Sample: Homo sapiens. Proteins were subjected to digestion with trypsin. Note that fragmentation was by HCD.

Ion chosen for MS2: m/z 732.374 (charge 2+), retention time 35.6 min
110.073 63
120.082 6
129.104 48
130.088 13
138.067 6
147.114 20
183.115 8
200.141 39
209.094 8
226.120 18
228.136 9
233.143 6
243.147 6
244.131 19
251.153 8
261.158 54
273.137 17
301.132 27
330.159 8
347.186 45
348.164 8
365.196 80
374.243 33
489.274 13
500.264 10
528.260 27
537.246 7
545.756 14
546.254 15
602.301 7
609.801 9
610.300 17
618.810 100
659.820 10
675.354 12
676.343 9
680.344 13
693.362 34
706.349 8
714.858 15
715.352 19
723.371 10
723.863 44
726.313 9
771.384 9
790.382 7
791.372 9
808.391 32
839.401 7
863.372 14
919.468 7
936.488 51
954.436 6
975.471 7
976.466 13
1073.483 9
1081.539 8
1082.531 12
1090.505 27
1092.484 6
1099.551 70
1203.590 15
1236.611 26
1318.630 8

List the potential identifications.
NLHYKDGFDLNK 99%

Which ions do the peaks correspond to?
110.07 = imm. H, 120.08 = imm. F, 129.10 = y1-H2O+, 130.09 = y1-NH3+, 147.11 = y1+, 200.14 = a2+, 228.14 = b2+, 243.15 = y2-H2O+, 244.13 = y2-NH3+, 251.15 = int(LH), 261.16 = y2+, 273.14 = int(HY-CO), 301.13 = int(HY), 347.19 = y6++, 365.20 = b3+, 374.24 = y3+, 489.27 = y4+, 500.26 = a4+, 528.26 = b4+, 537.25 = b9-NH3++, 545.76 = b9++, 546.25 = b9++ iso1, 602.30 = b10++, 609.80 = y10-H2O++, 610.30 = y10-NH3++, 618.81 = y10++, 675.35 = y11++, 676.34 = y6-NH3+, 693.36 = y6+, 723.37 = precursor-H2O++, 723.86 = precursor-NH3++, 771.38 = b6+, 790.38 = y7-H2O+, 808.39 = y7+, 919.47 = y8-NH3+, 936.49 = y8+, 975.47 = b8+, 1073.48 = b9-NH3+, 1081.54 = y9-H2O+, 1082.53 = y9-NH3+, 1090.51 = b9+, 1099.55 = y9+, 1203.59 = b10+, 1236.61 = y10+

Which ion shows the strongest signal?
The m/z 618.810 peak is y10++, meaning the last 10 residues (HYKDGFDLNK), charge 2+.

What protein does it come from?
Interleukin-13 receptor subunit alpha-2 (IL13RA2, Q14627), residues 88 to 99.

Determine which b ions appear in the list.
b2, b3, b4, b6, b8, b9 and b10.